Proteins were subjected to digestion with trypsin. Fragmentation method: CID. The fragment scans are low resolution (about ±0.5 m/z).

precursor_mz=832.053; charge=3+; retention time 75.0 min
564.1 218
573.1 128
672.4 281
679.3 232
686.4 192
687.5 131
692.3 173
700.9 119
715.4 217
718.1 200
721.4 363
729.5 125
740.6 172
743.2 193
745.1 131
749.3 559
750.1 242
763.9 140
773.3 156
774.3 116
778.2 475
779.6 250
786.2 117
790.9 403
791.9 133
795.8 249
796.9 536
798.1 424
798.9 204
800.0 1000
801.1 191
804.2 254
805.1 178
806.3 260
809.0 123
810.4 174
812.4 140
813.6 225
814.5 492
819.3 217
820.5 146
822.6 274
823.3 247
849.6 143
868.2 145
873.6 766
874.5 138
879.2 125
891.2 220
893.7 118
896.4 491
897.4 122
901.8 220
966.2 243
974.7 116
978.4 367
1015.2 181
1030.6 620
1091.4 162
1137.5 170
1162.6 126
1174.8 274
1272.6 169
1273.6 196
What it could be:
#1 SRDDPFPAEWGVGAIFGQEC[+57.0215]QK (0.99)
PTMs: carbamidomethylation on C20; Chemical formula: C110H160N30O35S; Monoisotopic mass: 2493.1383 Da; Matched intensity: 36%; Cleavages seen: 8 of 21; Measured neutral mass: 2493.137 Da
Peaks accounted for: y4 564.1; y5 692.3; y6 749.3; y7 896.4; y10 1137.5; y13(2+) 740.6; b12(2+) 679.3; b15(2+) 800.0; b16(2+) 873.6; b18(2+) 966.2; b19(2+) 1030.6; b21(2+) 1174.8; b15-18(2+) 790.9; y6+i 750.1; y7+i 897.4